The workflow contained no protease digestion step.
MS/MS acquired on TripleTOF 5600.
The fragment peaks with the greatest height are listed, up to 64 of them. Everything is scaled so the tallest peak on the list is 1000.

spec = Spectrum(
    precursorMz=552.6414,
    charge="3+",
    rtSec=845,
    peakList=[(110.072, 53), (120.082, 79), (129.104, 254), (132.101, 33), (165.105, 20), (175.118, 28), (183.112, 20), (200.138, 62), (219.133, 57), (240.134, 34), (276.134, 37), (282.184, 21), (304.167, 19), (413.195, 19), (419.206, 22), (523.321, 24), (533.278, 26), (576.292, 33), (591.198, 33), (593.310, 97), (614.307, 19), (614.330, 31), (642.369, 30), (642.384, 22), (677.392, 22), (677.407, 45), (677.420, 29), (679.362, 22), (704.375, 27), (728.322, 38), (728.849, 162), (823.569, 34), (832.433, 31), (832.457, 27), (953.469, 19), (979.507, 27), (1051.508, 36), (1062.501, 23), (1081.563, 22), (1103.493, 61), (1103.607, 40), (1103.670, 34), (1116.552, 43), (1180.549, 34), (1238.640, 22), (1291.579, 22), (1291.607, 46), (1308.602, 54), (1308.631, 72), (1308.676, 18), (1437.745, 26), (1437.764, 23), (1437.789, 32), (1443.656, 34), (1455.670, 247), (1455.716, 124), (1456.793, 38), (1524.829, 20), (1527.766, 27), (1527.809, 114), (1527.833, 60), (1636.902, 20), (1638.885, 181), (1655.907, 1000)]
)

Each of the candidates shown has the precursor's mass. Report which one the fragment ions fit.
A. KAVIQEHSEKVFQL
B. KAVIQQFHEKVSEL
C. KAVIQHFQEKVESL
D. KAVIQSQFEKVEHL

Option C. Number of matched b and y ions: 7 for A, 9 for B, 14 for C and 7 for D.

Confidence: 0.99
Annotated peaks: y1 (132.101); y2 (219.133); y6 (704.375); y7 (832.433); y8 (979.507); y9 (1116.552); y11++ (679.362); y12 (1456.793); y13 (1527.809); b2 (200.138); b6 (677.407); b9 (1081.563); b12 (1437.789); b13 (1524.829); y10-NH3++ (614.307); b2-NH3 (183.112); b3-NH3 (282.184); b5-NH3 (523.321); prec (1655.907); immonium H (110.072); immonium F (120.082)